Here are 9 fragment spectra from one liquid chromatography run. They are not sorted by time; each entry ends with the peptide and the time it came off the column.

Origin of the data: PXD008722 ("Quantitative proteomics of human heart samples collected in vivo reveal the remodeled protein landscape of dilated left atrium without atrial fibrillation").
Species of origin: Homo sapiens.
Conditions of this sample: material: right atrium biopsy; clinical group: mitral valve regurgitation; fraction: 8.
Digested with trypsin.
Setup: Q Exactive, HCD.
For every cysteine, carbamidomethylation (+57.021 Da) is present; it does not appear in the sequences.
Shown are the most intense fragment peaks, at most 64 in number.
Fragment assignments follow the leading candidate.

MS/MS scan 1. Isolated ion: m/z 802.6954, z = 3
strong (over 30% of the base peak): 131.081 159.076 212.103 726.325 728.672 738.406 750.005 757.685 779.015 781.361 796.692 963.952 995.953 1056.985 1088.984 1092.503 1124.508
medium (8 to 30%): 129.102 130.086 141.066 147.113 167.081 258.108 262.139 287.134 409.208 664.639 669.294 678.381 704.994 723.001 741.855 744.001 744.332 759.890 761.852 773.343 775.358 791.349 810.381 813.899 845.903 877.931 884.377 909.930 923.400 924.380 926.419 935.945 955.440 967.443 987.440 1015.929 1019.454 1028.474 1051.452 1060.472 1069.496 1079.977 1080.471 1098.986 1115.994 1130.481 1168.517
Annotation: 147.113: y1 +K, 262.139: y2 +D, 409.208: y3 +F, 884.377: y7, 1069.496: y9 +GK, 741.855: y12²⁺ +REQ, 810.381: y13²⁺ +H, 845.903: y14²⁺ +A, 909.930: y15²⁺ +Q, 967.443: y16²⁺ +D, 995.953: y17²⁺ +G, 1060.472: y18²⁺ +E, 1088.984: y19²⁺ +G, 726.325: y19³⁺, 1124.508: y20²⁺ +A, 750.005: y20³⁺, 779.015: y21³⁺ +S, 159.076: b2 +AS, 287.134: b4 +AG, 924.380: b10, 1080.471: b11 +R, 669.294: b13²⁺ +EQ, 761.852: b15²⁺ +GK, 1130.481: b21²⁺, 129.102: y1-H2O, 130.086: y1-NH3, 813.899: y14-CH4SO²⁺, 877.931: y15-CH4SO²⁺, 963.952: y17-CH4SO²⁺, 987.440: y17-NH3²⁺, 1028.474: y18-CH4SO²⁺, 1056.985: y19-CH4SO²⁺, 1079.977: y19-H2O²⁺, 1092.503: y20-CH4SO²⁺, 1115.994: y20-NH3²⁺, 141.066: b2-H2O, 212.103: b3-H2O, 131.081: a2, 781.361: precursor-CH4SO³⁺, 796.692: precursor-H2O³⁺, 258.108: int EQ
Sequence: ASAGEGDQAHREQGKEQAM[Oxidation]FDK - high
RT (min): 10.4

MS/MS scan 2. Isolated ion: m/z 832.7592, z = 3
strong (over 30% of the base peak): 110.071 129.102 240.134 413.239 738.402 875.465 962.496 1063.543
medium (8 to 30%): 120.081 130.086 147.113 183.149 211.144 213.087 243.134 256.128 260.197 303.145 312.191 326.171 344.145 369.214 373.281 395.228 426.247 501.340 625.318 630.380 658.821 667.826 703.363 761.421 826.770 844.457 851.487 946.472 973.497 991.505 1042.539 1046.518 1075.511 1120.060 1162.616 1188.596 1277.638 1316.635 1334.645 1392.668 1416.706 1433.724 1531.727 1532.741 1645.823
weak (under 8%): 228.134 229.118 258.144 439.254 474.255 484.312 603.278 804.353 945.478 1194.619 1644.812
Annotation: 147.113: y1 +K, 260.197: y2 +I, 373.281: y3 +I, 501.340: y4 +Q, 630.380: y5 +E, 761.421: y6 +M, 875.465: y7 +N, 962.496: y8 +S, 1063.543: y9 +T, 1162.616: y10 +V, 1277.638: y11 +D, 1392.668: y12 +D, 1120.060: y19²⁺, 258.144: b2 +EK, 991.505: b8, 1334.645: b11 +LDD, 667.826: b11²⁺, 1433.724: b12 +V, 129.102: y1-H2O, 130.086: y1-NH3, 484.312: y4-NH3, 945.478: y8-NH3, 1046.518: y9-NH3, 240.134: b2-H2O, 603.278: b5-H2O, 844.457: b7-H2O, 973.497: b8-H2O, 1316.635: b11-H2O, 658.821: b11-H2O²⁺, 229.118: int LD, 243.134: int LE, 344.145: int LDD, 120.081: immonium F
Sequence: EKSEFKLELDDVTSNMEQIIK - high
RT (min): 58.7

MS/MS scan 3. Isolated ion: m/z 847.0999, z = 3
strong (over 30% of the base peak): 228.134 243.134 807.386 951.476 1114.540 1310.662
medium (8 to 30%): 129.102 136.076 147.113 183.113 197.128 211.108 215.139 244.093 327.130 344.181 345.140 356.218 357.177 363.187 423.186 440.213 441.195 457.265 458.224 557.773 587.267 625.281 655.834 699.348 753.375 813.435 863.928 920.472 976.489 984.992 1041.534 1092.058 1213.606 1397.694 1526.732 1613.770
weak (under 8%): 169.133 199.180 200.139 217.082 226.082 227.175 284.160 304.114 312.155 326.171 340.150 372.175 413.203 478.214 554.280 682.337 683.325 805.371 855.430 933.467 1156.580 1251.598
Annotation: 147.113: y1 +K, 363.187: y3 +SE, 478.214: y4 +D, 625.281: y5 +F, 753.375: y6 +K, 951.476: y8 +PT, 1114.540: y9 +Y, 557.773: y9²⁺, 1213.606: y10 +V, 1310.662: y11 +P, 655.834: y11²⁺, 1397.694: y12 +S, 699.348: y12²⁺, 1526.732: y13 +E, 1613.770: y14 +S, 807.386: y14²⁺, 863.928: y15²⁺ +L, 920.472: y16²⁺ +L, 984.992: y17²⁺ +E, 1041.534: y18²⁺ +L, 1092.058: y19²⁺ +T, 1156.580: y20²⁺ +E, 228.134: b2 +IN, 357.177: b3 +E, 458.224: b4 +T, 813.435: b7 +LEL, 129.102: y1-H2O, 933.467: y8-H2O, 211.108: b2-NH3, 340.150: b3-NH3, 440.213: b4-H2O, 441.195: b4-NH3, 554.280: b5-NH3, 682.337: b6-H2O, 683.325: b6-NH3, 200.139: a2, 169.133: int PV-CO, 197.128: int PV, 199.180: int LL-CO, 215.139: int TL, 217.082: int SE, 226.082: int NE-H2O, 227.175: int LL, 243.134: int LE, 244.093: int NE, 284.160: int SPV, 304.114: int SES, 326.171: int ETL-H2O, 327.130: int NET-H2O, 344.181: int ETL, 345.140: int NET, 356.218: int LEL, 413.203: int ESPV, 457.265: int TLEL, 136.076: immonium Y
Sequence: INETLELLSESPVYPTKFDSEK - high
RT (min): 53.1

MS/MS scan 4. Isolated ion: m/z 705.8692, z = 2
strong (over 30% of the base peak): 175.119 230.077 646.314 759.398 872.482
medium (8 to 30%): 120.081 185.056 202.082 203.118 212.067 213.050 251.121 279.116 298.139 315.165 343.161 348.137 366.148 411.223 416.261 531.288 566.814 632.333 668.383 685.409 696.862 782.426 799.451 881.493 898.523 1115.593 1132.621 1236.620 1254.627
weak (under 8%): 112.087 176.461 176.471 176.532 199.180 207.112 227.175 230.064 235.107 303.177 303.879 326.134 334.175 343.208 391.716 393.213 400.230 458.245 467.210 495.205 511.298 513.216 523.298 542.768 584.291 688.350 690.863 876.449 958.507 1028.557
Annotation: 175.119: y1 +R, 685.409: y6, 343.208: y6²⁺, 799.451: y7 +N, 400.230: y7²⁺, 898.523: y8 +V, 523.298: y9²⁺ +F, 1132.621: y10 +S, 566.814: y10²⁺, 632.333: y11²⁺ +M, 279.116: b2 +FM, 366.148: b3 +S, 513.216: b4 +F, 1236.620: b11, 458.245: y4-NH3, 668.383: y6-NH3, 782.426: y7-NH3, 391.716: y7-NH3²⁺, 881.493: y8-NH3, 1028.557: y9-NH3, 1115.593: y10-NH3, 348.137: b3-H2O, 495.205: b4-H2O, 251.121: a2, 696.862: precursor-H2O²⁺, 334.175: int SFV, 511.298: int PLSGR, 112.087: immonium R-NH3, 120.081: immonium F
Sequence: FMSFVNPLSGRR - high
RT (min): 44.8

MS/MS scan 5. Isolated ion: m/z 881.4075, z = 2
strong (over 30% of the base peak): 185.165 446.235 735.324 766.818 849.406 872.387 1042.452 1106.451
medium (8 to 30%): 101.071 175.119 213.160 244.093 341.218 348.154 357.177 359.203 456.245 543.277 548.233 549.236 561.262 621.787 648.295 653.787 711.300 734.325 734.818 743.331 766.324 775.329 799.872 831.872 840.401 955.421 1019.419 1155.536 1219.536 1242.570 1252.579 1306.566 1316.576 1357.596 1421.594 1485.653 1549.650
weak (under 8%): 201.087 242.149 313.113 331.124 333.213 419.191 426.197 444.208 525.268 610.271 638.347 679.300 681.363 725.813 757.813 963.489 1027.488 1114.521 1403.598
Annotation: 175.119: y1 +R, 359.203: y3 +PS, 446.235: y4 +S, 561.262: y5 +D, 648.295: y6 +S, 735.324: y7 +S, 872.387: y8 +H, 1019.419: y9 +M[Oxidation], 1106.451: y10 +S, 1219.536: y11 +L, 610.271: y11²⁺, 1306.566: y12 +S, 653.787: y12²⁺, 1421.594: y13 +D, 711.300: y13²⁺, 1549.650: y14 +Q, 775.329: y14²⁺, 831.872: y15²⁺ +L, 213.160: b2 +VL, 341.218: b3 +Q, 456.245: b4 +D, 543.277: b5 +S, 1027.488: b9, 1114.521: b10 +S, 1316.576: b12 +SD, 1403.598: b13 +S, 955.421: y9-CH4SO, 1042.452: y10-CH4SO, 1155.536: y11-CH4SO, 1242.570: y12-CH4SO, 621.787: y12-CH4SO²⁺, 1357.596: y13-CH4SO, 679.300: y13-CH4SO²⁺, 1485.653: y14-CH4SO, 743.331: y14-CH4SO²⁺, 766.324: y14-H2O²⁺, 766.818: y14-NH3²⁺, 799.872: y15-CH4SO²⁺, 525.268: b5-H2O, 638.347: b6-H2O, 963.489: b9-CH4SO, 1252.579: b12-CH4SO, 185.165: a2, 849.406: precursor-CH4SO²⁺, 242.149: int LQ, 244.093: int QD, 313.113: int QDS-H2O, 331.124: int QDS, 357.177: int LQD, 444.208: int LQDS, 101.071: immonium Q
Sequence: VLQDSLSM[Oxidation]HSSDSPSR - high
RT (min): 17.2

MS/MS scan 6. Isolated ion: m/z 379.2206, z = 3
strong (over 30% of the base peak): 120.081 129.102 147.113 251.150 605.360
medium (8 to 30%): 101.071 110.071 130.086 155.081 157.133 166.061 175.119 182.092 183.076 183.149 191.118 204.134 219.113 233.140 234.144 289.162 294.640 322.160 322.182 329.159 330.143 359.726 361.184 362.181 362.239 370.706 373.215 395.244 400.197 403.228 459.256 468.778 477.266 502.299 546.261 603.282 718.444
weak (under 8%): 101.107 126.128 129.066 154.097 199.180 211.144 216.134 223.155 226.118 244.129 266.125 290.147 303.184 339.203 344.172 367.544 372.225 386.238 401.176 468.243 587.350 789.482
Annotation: 147.113: y1 +K, 234.144: y2 +S, 362.239: y3 +K, 477.266: y4 +D, 605.360: y5 +K, 303.184: y5²⁺, 718.444: y6 +L, 359.726: y6²⁺, 789.482: y7 +A, 395.244: y7²⁺, 468.778: y8²⁺ +F, 129.102: y1-H2O, 130.086: y1-NH3, 216.134: y2-H2O, 459.256: y4-H2O, 587.350: y5-H2O, 386.238: y7-H2O²⁺, 182.092: b2-H2O, 183.076: b2-NH3, 329.159: b3-H2O, 330.143: b3-NH3, 400.197: b4-H2O, 101.071: a1, 373.215: precursor-H2O³⁺, 191.118: int AF-CO, 219.113: int AF, 244.129: int KD, 290.147: int AFA, 372.225: int KDK, 101.107: immonium K, 120.081: immonium F
Sequence: QAFALKDKSK - high
Likely interfering peptide: LPQEGGR (2+), giving 175.119: y1, 211.144: b2, 289.162: y3, 339.203: b3, 468.243: b4, 546.261: y5
RT (min): 8.9

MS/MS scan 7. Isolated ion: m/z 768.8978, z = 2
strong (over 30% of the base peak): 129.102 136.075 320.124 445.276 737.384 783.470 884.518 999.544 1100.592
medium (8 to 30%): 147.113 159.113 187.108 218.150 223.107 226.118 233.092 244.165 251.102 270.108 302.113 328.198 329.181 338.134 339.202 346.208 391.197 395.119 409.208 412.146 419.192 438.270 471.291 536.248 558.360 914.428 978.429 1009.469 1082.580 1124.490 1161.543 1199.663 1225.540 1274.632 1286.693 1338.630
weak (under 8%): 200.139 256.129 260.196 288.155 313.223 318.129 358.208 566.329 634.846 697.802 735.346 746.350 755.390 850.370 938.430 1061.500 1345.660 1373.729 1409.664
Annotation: 147.113: y1 +K, 218.150: y2 +A, 346.208: y3 +Q, 445.276: y4 +V, 558.360: y5 +I, 783.470: y7 +PQ, 884.518: y8 +T, 999.544: y9 +D, 1100.592: y10 +T, 1199.663: y11 +V, 1286.693: y12 +S, 1373.729: y13 +S, 251.102: b2 +YS, 338.134: b3 +S, 129.102: y1-H2O, 328.198: y3-H2O, 329.181: y3-NH3, 1082.580: y10-H2O, 634.846: y12-H2O²⁺, 233.092: b2-H2O, 320.124: b3-H2O, 419.192: b4-H2O, 223.107: a2, 159.113: int SV-CO, 187.108: int SV, 226.118: int PQ, 288.155: int SVT, 318.129: int TDT, 339.202: int PQI, 438.270: int PQIV, 566.329: int PQIVQ, 136.075: immonium Y
Sequence: YSSVTDTPQIVQAK - high
Likely interfering peptide: KAITDAAMM[Oxidation]AEELK (2+), giving 200.139: b2, 260.196: y2, 313.223: b3, 938.430: y8, 1009.469: y9, 1124.490: y10, 1225.540: y11, 1338.630: y12, 1409.664: y13
RT (min): 29.0

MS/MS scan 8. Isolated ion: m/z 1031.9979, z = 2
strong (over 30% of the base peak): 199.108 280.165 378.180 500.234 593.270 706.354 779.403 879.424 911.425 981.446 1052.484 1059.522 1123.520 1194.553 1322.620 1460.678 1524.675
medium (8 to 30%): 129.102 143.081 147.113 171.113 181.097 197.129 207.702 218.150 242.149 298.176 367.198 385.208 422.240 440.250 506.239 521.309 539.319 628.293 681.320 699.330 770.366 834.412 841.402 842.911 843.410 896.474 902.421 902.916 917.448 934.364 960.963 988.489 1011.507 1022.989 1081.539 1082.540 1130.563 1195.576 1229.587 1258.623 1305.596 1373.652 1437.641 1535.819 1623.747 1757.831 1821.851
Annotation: 147.113: y1 +K, 218.150: y2 +A, 378.180: y3 +C, 506.239: y4 +Q, 593.270: y5 +S, 706.354: y6 +L, 834.412: y7 +Q, 981.446: y8 +M[Oxidation], 1052.484: y9 +A, 1123.520: y10 +A, 1194.553: y11 +A, 1322.620: y12 +Q, 1437.641: y13 +D, 1524.675: y14 +S, 1623.747: y15 +V, 1821.851: y17 +PT, 911.425: y17²⁺, 960.963: y18²⁺ +V, 143.081: b2 +AA, 242.149: b3 +V, 440.250: b5 +PT, 539.319: b6 +V, 1011.507: b11, 1082.540: b12 +A, 1229.587: b13 +M[Oxidation], 129.102: y1-H2O, 917.448: y8-CH4SO, 988.489: y9-CH4SO, 1059.522: y10-CH4SO, 1130.563: y11-CH4SO, 1258.623: y12-CH4SO, 1305.596: y12-NH3, 1373.652: y13-CH4SO, 1460.678: y14-CH4SO, 879.424: y17-CH4SO²⁺, 902.421: y17-H2O²⁺, 902.916: y17-NH3²⁺, 422.240: b5-H2O, 521.309: b6-H2O, 1022.989: precursor-H2O²⁺, 171.113: int AV, 181.097: int PT-H2O, 197.129: int VP, 199.108: int PT, 280.165: int VPT-H2O, 298.176: int VPT, 385.208: int PTVS, 500.234: int PTVSD, 628.293: int PTVSDQ
Sequence: AAVPTVSDQAAAM[Oxidation]QLSQCAK - high
RT (min): 35.8

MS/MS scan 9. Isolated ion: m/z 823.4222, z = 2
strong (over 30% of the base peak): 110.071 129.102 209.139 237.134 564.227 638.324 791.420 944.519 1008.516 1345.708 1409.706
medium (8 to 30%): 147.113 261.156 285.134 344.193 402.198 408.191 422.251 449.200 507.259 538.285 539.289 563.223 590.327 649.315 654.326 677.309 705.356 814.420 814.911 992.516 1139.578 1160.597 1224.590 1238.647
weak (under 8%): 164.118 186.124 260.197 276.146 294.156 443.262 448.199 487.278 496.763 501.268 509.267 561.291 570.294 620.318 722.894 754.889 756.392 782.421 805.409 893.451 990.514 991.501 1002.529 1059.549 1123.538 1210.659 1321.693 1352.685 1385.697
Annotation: 147.113: y1 +K, 261.156: y2 +N, 408.191: y3 +M[Oxidation], 507.259: y4 +V, 654.326: y5 +F, 1008.516: y9, 1123.538: y10 +D, 1224.590: y11 +T, 1352.685: y12 +K, 1409.706: y13 +G, 705.356: y13²⁺, 754.889: y14²⁺ +V, 237.134: b2 +HV, 294.156: b3 +G, 422.251: b4 +K, 638.324: b6 +TD, 893.451: b9 +PGT, 992.516: b10 +V, 496.763: b10²⁺, 1139.578: b11 +F, 570.294: b11²⁺, 1238.647: b12 +V, 1385.697: b13 +M[Oxidation], 129.102: y1-H2O, 344.193: y3-CH4SO, 443.262: y4-CH4SO, 590.327: y5-CH4SO, 944.519: y9-CH4SO, 990.514: y9-H2O, 1059.549: y10-CH4SO, 1160.597: y11-CH4SO, 1345.708: y13-CH4SO, 722.894: y14-CH4SO²⁺, 276.146: b3-H2O, 620.318: b6-H2O, 561.291: b11-H2O²⁺, 1321.693: b13-CH4SO, 209.139: a2, 1210.659: a12, 791.420: precursor-CH4SO²⁺, 814.420: precursor-H2O²⁺, 814.911: precursor-NH3²⁺, 186.124: int GK, 402.198: int GKTD, 110.071: immonium H
Sequence: HVGKTDPGTVFVM[Oxidation]NK - high
RT (min): 17.1